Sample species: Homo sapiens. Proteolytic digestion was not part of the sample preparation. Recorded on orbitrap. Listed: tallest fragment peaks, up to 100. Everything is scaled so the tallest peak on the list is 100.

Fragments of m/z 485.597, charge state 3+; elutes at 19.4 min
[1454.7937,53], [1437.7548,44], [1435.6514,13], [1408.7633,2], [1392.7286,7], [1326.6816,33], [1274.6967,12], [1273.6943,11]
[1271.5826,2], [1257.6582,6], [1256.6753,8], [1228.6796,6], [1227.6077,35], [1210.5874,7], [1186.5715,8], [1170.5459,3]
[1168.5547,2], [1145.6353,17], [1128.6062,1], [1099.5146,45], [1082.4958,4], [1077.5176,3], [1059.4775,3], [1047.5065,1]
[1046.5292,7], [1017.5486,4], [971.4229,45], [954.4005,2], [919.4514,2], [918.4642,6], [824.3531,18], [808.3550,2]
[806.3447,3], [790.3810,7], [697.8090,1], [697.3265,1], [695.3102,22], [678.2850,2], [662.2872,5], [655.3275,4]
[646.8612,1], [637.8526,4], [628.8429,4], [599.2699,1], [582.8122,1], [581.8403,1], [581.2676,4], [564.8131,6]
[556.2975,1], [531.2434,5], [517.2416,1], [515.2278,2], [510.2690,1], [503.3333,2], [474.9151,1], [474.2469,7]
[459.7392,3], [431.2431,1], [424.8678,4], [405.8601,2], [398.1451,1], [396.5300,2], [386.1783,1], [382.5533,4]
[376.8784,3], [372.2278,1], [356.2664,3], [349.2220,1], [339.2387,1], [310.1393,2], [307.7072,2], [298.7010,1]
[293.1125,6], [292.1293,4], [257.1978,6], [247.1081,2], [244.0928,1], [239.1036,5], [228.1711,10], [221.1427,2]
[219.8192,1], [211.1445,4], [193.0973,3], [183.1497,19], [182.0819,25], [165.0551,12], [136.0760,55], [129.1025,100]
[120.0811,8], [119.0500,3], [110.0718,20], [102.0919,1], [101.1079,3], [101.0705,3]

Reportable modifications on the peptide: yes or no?
Modifications to report: none.

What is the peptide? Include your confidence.
KVKKFENRDQY [99%]

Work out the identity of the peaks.
101.0705 immonium Q
101.1079 a1+
120.0811 immonium F
136.0760 immonium Y
182.0819 y1+
211.1445 b2-NH3+
228.1711 b2+
244.0928 internal EN
257.1978 internal KK
292.1293 y2-H2O+
293.1125 y2-NH3+
307.7072 b5-NH3++
310.1393 y2+
339.2387 b3-NH3+
356.2664 b3+
372.2278 b6-NH3++
386.1783 internal NRD
503.3333 internal VKKF
564.8131 b9-NH3++
581.2676 y4+
628.8429 b10-NH3++
655.3275 y10-NH3++
678.2850 y5-NH3+
695.3102 y5+
806.3447 y6-H2O+
824.3531 y6+
954.4005 y7-NH3+
971.4229 y7+
1082.4958 y8-NH3+
1099.5146 y8+
1128.6062 b9-NH3+
1145.6353 b9+
1210.5874 y9-NH3+
1227.6077 y9+
1256.6753 b10-NH3+
1273.6943 b10+
1274.6967 b10+ isotope
1326.6816 y10+

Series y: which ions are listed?
y1, y2, y4, y5, y6, y7, y8, y9 and y10.

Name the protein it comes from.
tRNA (guanine(10)-N(2))-methyltransferase TRMT11 (TRMT11, Q7Z4G4), residues 415 to 425.